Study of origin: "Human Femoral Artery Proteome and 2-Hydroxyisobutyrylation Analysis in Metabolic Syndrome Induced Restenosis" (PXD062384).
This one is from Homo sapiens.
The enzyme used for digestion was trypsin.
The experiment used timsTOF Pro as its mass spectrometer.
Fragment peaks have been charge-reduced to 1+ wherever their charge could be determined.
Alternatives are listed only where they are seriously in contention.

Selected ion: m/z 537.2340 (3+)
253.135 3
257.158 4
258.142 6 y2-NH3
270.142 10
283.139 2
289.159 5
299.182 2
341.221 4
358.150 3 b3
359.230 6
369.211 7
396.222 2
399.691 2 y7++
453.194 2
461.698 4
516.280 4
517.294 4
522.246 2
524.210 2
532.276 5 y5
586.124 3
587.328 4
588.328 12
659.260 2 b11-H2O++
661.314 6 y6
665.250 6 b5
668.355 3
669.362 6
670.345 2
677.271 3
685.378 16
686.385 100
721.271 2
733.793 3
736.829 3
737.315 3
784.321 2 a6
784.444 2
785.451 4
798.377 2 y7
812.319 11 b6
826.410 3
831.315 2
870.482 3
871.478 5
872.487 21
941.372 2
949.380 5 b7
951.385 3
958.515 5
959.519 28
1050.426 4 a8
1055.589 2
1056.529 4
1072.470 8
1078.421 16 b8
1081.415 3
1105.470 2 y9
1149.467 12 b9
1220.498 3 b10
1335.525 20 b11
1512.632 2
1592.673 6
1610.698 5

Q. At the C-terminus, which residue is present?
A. Residue: lysine (K).

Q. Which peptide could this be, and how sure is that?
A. {"HGYFC(+57.02)FHEAADQK": "near certain"}